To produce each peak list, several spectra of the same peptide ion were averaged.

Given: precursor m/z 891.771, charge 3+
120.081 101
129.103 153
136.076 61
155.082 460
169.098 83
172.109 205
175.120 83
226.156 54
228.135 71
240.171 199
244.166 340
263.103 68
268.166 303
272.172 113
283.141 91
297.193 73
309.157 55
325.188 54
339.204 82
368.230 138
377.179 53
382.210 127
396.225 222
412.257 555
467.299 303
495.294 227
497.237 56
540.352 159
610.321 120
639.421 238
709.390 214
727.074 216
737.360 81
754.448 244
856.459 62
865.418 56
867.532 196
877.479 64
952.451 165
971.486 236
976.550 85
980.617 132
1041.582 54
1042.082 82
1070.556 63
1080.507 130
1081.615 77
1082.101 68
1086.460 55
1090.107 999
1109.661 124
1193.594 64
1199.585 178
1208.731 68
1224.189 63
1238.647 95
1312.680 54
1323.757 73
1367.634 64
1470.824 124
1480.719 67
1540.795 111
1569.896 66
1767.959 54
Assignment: MYDYLRDELPALIQSQFNVSDR
Conf.: high
Not ruled out: -
Molecular formula: C118H181N31O38S
Theoretical neutral mass: 2672.2905 Da
Intensity explained: 11%
Bonds covered: 9 of 21
Explained peaks:
imm F 120.081
imm Y 136.076
y(1) 175.120
y(3) 377.179
y(6) 737.360
y(7) 865.418
y(8) 952.451
y(9) 1080.507
b(8) 1086.460
y(10) 1193.594
b(11) 1367.634
b(12) 1480.719

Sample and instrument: The sample derives from Escherichia coli. The method of fragmentation was HCD.